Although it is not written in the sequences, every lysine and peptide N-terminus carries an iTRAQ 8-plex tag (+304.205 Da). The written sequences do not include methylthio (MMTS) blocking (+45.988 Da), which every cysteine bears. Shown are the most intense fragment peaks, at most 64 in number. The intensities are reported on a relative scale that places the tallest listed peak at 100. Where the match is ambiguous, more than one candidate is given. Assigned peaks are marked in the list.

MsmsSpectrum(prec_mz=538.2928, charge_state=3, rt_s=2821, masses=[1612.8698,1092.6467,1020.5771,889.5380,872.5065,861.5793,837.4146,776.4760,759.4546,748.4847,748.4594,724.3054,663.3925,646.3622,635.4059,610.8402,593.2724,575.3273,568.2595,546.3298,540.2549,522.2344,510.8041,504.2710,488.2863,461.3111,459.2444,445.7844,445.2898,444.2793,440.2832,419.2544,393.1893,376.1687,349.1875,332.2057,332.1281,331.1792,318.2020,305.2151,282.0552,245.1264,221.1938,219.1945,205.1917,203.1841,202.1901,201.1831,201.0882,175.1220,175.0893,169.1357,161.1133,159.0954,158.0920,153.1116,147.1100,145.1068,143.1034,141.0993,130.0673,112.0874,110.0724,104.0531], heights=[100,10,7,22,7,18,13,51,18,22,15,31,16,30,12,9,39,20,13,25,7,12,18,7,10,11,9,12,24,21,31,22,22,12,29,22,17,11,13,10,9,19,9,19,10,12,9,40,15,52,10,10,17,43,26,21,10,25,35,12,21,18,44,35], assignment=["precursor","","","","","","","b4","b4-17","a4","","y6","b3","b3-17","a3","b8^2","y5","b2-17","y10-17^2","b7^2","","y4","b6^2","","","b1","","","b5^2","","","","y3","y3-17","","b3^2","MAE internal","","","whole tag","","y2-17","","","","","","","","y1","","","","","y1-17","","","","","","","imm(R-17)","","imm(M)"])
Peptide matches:
1. RMALLMAEMSR [0.99]
Modified residues: only the fixed ones; Molecular formula: C60[13C]7H121N20[15N]O18S3; Calculated monoisotopic mass: 1611.8566 Da; Mass error: -0.0 ppm; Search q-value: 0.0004; Protein match: Vinculin (VCL, P18206); Position in protein: 993-1003; Species: Homo sapiens; Stretches of unproven order: M2-A3, M9-S10

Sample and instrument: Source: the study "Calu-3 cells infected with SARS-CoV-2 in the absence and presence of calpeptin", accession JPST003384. Biological source: Homo sapiens. Sample conditions: strain: Calu-3; material: cells. Enzymatic digestion was performed using trypsin. MS/MS acquired on TripleTOF 5600.